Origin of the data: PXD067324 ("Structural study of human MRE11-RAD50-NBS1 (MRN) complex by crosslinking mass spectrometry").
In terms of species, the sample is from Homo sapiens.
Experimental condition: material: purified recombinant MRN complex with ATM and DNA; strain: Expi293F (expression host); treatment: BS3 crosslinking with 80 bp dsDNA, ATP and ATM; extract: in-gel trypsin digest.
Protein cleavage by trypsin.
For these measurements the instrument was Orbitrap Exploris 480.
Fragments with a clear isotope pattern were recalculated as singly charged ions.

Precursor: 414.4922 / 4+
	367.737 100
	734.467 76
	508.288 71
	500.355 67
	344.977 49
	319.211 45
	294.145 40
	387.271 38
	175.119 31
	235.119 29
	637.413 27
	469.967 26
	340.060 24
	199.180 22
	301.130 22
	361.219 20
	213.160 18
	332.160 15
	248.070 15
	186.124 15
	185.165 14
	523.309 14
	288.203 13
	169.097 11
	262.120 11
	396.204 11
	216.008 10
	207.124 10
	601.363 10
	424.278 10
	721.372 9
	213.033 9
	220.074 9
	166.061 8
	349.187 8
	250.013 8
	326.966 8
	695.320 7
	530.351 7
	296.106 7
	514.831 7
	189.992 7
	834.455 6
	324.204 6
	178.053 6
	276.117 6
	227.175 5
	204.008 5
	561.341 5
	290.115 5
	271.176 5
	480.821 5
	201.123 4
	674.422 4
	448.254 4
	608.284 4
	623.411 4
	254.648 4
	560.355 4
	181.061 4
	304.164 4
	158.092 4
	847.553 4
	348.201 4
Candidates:
1. SC[Carbamidomethyl]YK[Carbamidomethyl]VLIPHLVIR	more likely than not, 70%
2. something unlisted	less likely, 30%
Precursor neutral mass: 1653.940 Da
Ion assignments:
y6(2+): 367.737
y6: 734.467
y4: 500.355
y5(2+): 319.211
y3: 387.271
y1: 175.119
int. PH: 235.119
y5: 637.413
y11(3+): 469.967
int. LI-CO: 199.180
int. VL: 213.160
b2: 248.070
int. VL-CO: 185.165
y12(3+): 523.309
y2: 288.203
int. PH-CO: 207.124
y7(2+): 424.278
a2: 220.074
int. YK[Carbamidomethyl]: 349.187
b5: 695.320
y9(2+): 530.351
int. LI: 227.175
int. YK[Carbamidomethyl]VL: 561.341
b4-NH3(2+): 290.115
y2-NH3: 271.176
y8(2+): 480.821
int. YK[Carbamidomethyl]V: 448.254
int. C[Carbamidomethyl]YK[Carbamidomethyl]V: 608.284
int. PHLVI: 560.355
y1-NH3: 158.092
y7: 847.553
int. IPH: 348.201